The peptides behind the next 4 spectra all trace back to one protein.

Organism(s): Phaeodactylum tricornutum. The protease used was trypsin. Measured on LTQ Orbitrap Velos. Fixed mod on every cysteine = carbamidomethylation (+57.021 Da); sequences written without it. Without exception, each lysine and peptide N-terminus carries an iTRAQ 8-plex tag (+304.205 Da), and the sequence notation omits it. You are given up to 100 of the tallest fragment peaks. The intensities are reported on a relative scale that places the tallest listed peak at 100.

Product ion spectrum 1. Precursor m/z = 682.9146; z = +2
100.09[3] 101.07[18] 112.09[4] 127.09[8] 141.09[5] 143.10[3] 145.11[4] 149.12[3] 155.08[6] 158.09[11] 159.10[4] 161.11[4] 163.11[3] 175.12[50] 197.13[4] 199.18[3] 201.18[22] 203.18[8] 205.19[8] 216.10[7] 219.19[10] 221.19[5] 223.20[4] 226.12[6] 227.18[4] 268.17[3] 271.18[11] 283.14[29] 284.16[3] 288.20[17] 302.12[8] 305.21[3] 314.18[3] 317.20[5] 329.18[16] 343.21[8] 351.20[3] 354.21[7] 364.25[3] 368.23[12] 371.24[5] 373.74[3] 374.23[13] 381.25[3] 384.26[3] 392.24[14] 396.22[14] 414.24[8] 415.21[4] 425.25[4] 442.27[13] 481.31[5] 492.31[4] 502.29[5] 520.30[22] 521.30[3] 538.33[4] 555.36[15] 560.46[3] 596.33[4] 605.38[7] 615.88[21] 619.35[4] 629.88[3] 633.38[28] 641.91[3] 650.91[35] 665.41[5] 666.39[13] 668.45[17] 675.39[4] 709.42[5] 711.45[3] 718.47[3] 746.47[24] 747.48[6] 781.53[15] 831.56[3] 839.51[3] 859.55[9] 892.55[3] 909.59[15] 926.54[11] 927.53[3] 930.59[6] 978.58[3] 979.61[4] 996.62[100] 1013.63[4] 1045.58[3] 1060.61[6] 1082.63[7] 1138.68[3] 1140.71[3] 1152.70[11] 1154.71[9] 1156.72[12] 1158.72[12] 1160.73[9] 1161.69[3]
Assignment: SQLILAM(ox)LR (confident, 99%)
Annotation:
101.07: immonium Q
112.09: immonium R-NH3
158.09: y1-NH3
175.12: y1
271.18: y2-NH3
288.20: y2
305.21: cleaved tag
364.25: a1
371.24: y3-CH4SO
392.24: b1
442.27: y4-CH4SO
492.31: a2
502.29: b2-H2O
520.30: b2
555.36: y5-CH4SO
605.38: a3
619.35: y5
633.38: b3
650.91: p-CH4SO²⁺
668.45: y6-CH4SO
718.47: a4
746.47: b4
781.53: y7-CH4SO
831.56: a5
859.55: b5
909.59: y8-CH4SO
930.59: b6
1013.63: b7-CH4SO

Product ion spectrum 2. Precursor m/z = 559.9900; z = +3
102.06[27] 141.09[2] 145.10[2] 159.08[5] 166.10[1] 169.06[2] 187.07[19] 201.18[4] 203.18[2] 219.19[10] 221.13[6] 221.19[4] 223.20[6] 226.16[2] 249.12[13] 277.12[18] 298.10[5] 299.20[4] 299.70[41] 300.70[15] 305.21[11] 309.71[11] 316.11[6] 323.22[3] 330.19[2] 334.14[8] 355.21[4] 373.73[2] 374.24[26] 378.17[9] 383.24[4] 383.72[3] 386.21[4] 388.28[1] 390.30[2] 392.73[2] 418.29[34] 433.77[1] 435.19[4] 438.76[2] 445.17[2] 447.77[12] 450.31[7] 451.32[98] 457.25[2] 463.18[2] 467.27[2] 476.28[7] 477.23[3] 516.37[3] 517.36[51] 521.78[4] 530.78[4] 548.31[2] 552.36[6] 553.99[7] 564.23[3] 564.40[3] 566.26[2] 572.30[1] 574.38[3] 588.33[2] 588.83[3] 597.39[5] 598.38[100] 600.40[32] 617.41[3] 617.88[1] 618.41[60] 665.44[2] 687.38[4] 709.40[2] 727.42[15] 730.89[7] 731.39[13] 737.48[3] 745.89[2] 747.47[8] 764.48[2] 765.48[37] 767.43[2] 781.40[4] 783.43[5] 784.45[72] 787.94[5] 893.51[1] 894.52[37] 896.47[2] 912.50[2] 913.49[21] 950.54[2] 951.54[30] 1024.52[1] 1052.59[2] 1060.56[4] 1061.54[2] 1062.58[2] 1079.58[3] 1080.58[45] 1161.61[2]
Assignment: IVTFEGEFK (confident, 99%)
Annotation:
102.06: immonium E
159.08: internal-EG-CO
169.06: internal-EG-H2O
187.07: internal-EG
221.13: internal-TF-CO
226.16: y1²⁺
249.12: internal-TF
277.12: internal-FE
298.10: internal-EGE-H2O
299.70: y2²⁺
305.21: cleaved tag
316.11: internal-EGE
334.14: internal-FEG
355.21: y3-H2O²⁺
378.17: internal-TFE
383.72: y4-H2O²⁺
390.30: a1
392.73: y4²⁺
418.29: b1
451.32: y1
457.25: y5²⁺
463.18: internal-FEGE
477.23: internal-VTFE
517.36: b2
521.78: y6-H2O²⁺
530.78: y6²⁺
553.99: p-H2O³⁺
572.30: y7-H2O²⁺
598.38: y2
600.40: b3-H2O
618.41: b3
727.42: y3
737.48: a4
747.47: b4-H2O
765.48: b4
767.43: y4-NH3
784.45: y4
894.52: b5
913.49: y5
951.54: b6
1052.59: a7
1060.56: y6
1080.58: b7
1161.61: y7

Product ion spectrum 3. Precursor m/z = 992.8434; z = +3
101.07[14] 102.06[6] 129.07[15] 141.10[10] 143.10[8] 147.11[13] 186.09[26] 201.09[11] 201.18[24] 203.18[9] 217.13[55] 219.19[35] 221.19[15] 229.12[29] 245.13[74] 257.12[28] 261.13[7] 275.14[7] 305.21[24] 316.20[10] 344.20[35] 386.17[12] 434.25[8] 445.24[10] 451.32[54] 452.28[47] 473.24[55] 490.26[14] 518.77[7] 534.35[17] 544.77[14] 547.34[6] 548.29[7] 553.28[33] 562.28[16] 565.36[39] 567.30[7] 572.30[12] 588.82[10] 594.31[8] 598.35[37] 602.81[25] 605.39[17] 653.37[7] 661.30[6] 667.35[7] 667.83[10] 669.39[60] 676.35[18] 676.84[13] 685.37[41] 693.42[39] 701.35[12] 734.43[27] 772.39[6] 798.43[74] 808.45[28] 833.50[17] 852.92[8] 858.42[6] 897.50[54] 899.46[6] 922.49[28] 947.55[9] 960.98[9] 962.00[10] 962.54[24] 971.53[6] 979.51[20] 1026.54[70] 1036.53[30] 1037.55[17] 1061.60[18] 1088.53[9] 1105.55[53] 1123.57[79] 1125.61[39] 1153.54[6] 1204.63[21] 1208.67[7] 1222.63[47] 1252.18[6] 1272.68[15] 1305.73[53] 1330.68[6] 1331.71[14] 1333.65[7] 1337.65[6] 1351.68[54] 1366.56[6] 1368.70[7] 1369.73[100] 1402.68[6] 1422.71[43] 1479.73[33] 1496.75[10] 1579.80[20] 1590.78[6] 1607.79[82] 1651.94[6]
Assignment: FLQDNGGSVEAGQPFVEVEAM(ox)K (confident, 99%)
Annotation:
101.07: immonium Q
102.06: immonium E
129.07: internal-AG
186.09: internal-GQ
201.09: internal-EA
217.13: internal-PF-CO
229.12: internal-VE
245.13: internal-PF
257.12: internal-AGQ
305.21: cleaved tag
344.20: internal-PFV
386.17: internal-EAGQ
451.32: y1
452.28: b1
473.24: internal-PFVE
534.35: y2-CH4SO
565.36: b2
572.30: internal-PFVEV
598.35: y2
605.39: y3-CH4SO
653.37: y9-CH4SO²⁺
669.39: y3
685.37: y9²⁺
693.42: b3
701.35: internal-PFVEVE
734.43: y4-CH4SO
798.43: y4
808.45: b4
833.50: y5-CH4SO
897.50: y5
922.49: b5
962.00: y15-H2O²⁺
962.54: y6-CH4SO
979.51: b6
1026.54: y6
1036.53: b7
1105.55: b8-H2O
1123.57: b8
1125.61: y7
1204.63: b9-H2O
1222.63: b9
1272.68: y8
1305.73: y9-CH4SO
1333.65: b10-H2O
1351.68: b10
1369.73: y9
1422.71: b11
1479.73: b12
1579.80: a13
1590.78: b13-NH3
1607.79: b13

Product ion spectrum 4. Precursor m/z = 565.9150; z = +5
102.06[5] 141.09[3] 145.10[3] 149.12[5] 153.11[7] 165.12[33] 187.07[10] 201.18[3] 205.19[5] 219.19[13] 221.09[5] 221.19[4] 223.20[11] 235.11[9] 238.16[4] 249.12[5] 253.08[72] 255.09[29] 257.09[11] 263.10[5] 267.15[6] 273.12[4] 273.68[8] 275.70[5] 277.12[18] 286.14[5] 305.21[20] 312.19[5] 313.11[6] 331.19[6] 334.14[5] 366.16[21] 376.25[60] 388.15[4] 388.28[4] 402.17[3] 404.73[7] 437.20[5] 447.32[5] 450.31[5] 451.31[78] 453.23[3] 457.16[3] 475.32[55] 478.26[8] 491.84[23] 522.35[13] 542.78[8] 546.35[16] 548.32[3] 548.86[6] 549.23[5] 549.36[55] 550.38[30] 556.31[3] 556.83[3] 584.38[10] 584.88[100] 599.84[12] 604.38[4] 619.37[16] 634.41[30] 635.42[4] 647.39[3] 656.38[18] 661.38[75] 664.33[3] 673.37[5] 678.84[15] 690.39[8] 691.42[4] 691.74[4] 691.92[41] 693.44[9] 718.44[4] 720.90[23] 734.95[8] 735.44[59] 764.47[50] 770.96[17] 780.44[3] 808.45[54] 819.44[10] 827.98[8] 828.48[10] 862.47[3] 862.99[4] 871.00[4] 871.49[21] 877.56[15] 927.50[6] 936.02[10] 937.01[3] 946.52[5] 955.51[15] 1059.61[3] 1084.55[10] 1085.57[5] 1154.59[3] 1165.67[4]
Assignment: AVADFFESNASDVADKVK (confident, 99%)
Annotation:
102.06: immonium E
187.07: internal-AD
235.11: internal-DF-CO
263.10: internal-DF
275.70: y2²⁺
277.12: internal-FE
305.21: cleaved tag
376.25: b1
447.32: a2
451.31: y1
475.32: b2
491.84: y3²⁺
546.35: b3
549.36: y4²⁺
550.38: y2
584.88: y5²⁺
619.37: internal-ADK
634.41: y6²⁺
661.38: b4
673.37: y13³⁺
691.92: y7²⁺
718.44: internal-VADK
735.44: y8²⁺
770.96: y9²⁺
808.45: b5
827.98: y10²⁺
828.48: y10²⁺ M+1
871.49: y11²⁺
927.50: y12-NH3²⁺
936.02: y12²⁺
955.51: b6
1084.55: b7

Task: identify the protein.
Acetyl-coa carboxylase (ACC1, B7G7S4).